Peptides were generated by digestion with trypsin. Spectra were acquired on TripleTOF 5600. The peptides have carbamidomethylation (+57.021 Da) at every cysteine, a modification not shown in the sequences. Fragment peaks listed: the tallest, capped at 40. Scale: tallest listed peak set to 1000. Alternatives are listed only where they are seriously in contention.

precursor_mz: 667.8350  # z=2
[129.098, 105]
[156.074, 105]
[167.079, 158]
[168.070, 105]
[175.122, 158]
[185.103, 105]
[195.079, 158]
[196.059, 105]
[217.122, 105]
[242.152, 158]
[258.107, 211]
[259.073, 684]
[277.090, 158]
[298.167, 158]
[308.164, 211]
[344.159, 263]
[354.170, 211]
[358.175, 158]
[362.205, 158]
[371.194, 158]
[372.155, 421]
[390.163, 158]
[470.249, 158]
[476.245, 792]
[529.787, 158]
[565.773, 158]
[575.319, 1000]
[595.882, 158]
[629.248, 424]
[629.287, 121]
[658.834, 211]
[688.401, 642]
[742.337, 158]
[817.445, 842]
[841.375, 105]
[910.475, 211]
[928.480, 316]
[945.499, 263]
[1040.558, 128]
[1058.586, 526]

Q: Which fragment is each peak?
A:
* 362.205 = y3+ +NTK
* 476.245 = y4+ +N
* 575.319 = y5+ +V
* 688.401 = y6+ +I
* 817.445 = y7+ +E
* 945.499 = y8+ +Q
* 1058.586 = y9+ +L
* 529.787 = y9++
* 277.090 = b2+ +EM[+15.9949]
* 390.163 = b3+ +L
* 928.480 = y8-NH3+
* 1040.558 = y9-H2O+
* 259.073 = b2-H2O+
* 372.155 = b3-H2O+
* 629.248 = b5-H2O+
* 742.337 = b6-H2O+
* 658.834 = precursor-H2O++
* 242.152 = internal LQ
* 258.107 = internal QE
* 371.194 = internal LQE

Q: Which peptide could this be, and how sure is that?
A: EM[+15.9949]LQEIVNNTK
P(correct): 99%
Competing matches: n/a

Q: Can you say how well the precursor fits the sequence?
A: Calculated m/z: 667.8347; error: +0.5 ppm.